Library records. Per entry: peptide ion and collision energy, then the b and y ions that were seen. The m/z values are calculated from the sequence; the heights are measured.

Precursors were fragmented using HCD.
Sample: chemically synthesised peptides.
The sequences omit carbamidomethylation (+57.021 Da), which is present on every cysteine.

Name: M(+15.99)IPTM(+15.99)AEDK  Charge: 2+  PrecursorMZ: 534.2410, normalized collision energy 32
147.11 14 y(1)
261.13 145 b(2)
262.14 37 y(2)
358.18 9 b(3)
391.18 10 y(3)
404.18 217 y(7)(2+)
460.72 5 y(8)(2+)
462.22 29 y(4)
609.25 33 y(5)
710.30 57 y(6)
807.36 999 y(7)
920.44 12 y(8)

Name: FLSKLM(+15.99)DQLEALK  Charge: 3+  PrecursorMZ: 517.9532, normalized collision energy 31
147.11 123 y(1)
260.20 55 y(2)
261.16 125 b(2)
331.23 73 y(3)
348.19 4 b(3)
460.28 61 y(4)
482.24 4 y(8)(2+)
490.25 14 b(8)(2+)
538.79 24 y(9)(2+)
546.79 4 b(9)(2+)
573.36 66 y(5)
602.83 92 y(10)(2+)
646.35 999 y(11)(2+)
701.42 74 y(6)
702.89 334 y(12)(2+)
816.45 74 y(7)
851.43 6 b(7)
963.48 79 y(8)
979.49 6 b(8)
1076.57 118 y(9)

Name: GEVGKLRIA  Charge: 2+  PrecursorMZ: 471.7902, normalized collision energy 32
187.07 377 b(2)
203.14 14 y(2)
286.14 42 b(3)
300.71 45 y(5)(2+)
329.22 196 y(6)(2+)
343.16 17 b(4)
359.24 77 y(3)
370.72 118 b(7)(2+)
378.76 455 y(7)(2+)
427.27 24 b(8)(2+)
443.28 44 y(8)(2+)
471.26 6 b(5)
584.34 14 b(6)
600.42 154 y(5)
657.44 999 y(6)
740.44 21 b(7)
756.51 339 y(7)

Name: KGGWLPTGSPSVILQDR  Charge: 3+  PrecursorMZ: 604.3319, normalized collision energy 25
175.12 55 y(1)
186.12 4 b(2)
209.61 3 y(3)(2+)
243.15 2 b(3)
266.15 85 y(4)(2+)
290.15 65 y(2)
320.18 12 b(6)(2+)
322.69 98 y(5)(2+)
370.71 22 b(7)(2+)
372.22 32 y(6)(2+)
399.22 11 b(8)(2+)
415.74 3 y(7)(2+)
418.20 380 y(3)
429.22 35 b(4)
442.73 139 b(9)(2+)
464.27 999 y(8)(2+)
491.26 44 b(10)(2+)
507.78 34 y(9)(2+)
531.29 762 y(4)
534.78 82 b(11)(2+)
536.29 5 y(10)(2+)
542.31 322 b(5)
584.31 91 b(12)(2+)
635.34 118 y(12)(2+)
639.36 11 b(6)
640.85 69 b(13)(2+)
644.37 753 y(5)
691.89 12 y(13)(2+)
697.40 13 b(14)(2+)
740.41 69 b(7)
743.44 200 y(6)
761.42 4 b(15)(2+)
797.43 125 b(8)
830.47 204 y(7)
884.46 559 b(9)
927.53 280 y(8)
981.52 4 b(10)
1014.56 14 y(9)
1068.55 100 b(11)
1071.58 32 y(10)
1167.62 151 b(12)
1172.63 9 y(11)
1269.68 3 y(12)
1280.70 29 b(13)
1393.78 2 b(14)

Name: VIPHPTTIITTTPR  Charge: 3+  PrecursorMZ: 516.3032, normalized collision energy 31
175.12 40 y(1)
213.16 151 b(2)
272.17 86 y(2)
288.16 14 y(5)(2+)
344.70 8 y(6)(2+)
373.22 145 y(3)
373.71 8 b(7)(2+)
447.27 57 b(4)
474.27 381 y(4)
550.82 31 y(10)(2+)
575.31 999 y(5)
619.35 90 y(11)(2+)
645.37 13 b(6)
667.88 97 y(12)(2+)
688.40 356 y(6)
746.42 241 b(7)
801.48 37 y(7)
859.50 338 b(8)
902.53 36 y(8)
972.59 55 b(9)
1003.58 22 y(9)
1100.63 602 y(10)